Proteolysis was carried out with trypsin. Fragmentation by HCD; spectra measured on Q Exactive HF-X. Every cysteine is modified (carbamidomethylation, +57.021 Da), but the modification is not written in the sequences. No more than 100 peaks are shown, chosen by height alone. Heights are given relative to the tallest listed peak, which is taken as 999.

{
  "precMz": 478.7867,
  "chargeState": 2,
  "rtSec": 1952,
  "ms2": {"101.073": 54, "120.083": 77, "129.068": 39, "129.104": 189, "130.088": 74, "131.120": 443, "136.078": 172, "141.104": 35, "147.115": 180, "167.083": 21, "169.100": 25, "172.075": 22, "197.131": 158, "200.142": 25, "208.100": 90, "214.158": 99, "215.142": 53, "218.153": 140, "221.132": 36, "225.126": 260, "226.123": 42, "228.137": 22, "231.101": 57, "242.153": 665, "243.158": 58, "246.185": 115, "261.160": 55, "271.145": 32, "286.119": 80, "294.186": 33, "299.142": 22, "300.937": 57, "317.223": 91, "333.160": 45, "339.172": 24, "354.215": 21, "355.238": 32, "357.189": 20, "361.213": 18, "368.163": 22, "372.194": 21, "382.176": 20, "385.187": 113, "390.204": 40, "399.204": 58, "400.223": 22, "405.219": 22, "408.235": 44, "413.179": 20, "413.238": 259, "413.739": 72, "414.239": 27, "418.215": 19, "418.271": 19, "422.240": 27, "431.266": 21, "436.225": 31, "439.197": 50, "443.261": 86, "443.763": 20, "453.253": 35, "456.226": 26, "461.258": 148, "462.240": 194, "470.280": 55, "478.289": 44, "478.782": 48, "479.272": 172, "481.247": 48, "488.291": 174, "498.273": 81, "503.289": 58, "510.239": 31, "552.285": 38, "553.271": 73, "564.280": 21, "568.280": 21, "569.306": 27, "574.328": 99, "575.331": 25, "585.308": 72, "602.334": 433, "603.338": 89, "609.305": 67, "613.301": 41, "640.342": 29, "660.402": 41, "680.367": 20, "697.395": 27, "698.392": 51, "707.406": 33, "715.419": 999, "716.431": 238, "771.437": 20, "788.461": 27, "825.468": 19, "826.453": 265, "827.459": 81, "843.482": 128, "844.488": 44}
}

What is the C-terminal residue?
Lysine, K.

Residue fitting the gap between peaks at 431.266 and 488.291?
The residue mass of glycine (G) is 57.021, which matches the gap of 57.025.

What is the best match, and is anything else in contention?
  IQINGNVAK (prob. 99%)

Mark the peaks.
101.073 Imm-Q
129.104 y1-H2O
130.088 y1-NH3
147.115 y1
172.075 internal NG
200.142 y2-H2O
214.158 a2
218.153 y2
225.126 b2-NH3
228.137 internal IN
242.153 b2
243.158 b2 isotope
271.145 internal GNV
286.119 internal NGN
317.223 y3
355.238 b3
385.187 internal NGNV
399.204 internal INGN
422.240 y8 2+
431.266 y4
488.291 y5
585.308 y6-NH3
602.334 y6
603.338 y6 isotope
698.392 y7-NH3
715.419 y7
826.453 y8-NH3
827.459 y8-NH3 isotope
843.482 y8
844.488 y8 isotope

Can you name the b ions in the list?
b2 and b3.

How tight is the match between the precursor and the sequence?
Calculation gives m/z 478.7798, hence an error of +14.4 ppm.

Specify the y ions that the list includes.
y1, y2, y3, y4, y5, y6, y7 and y8.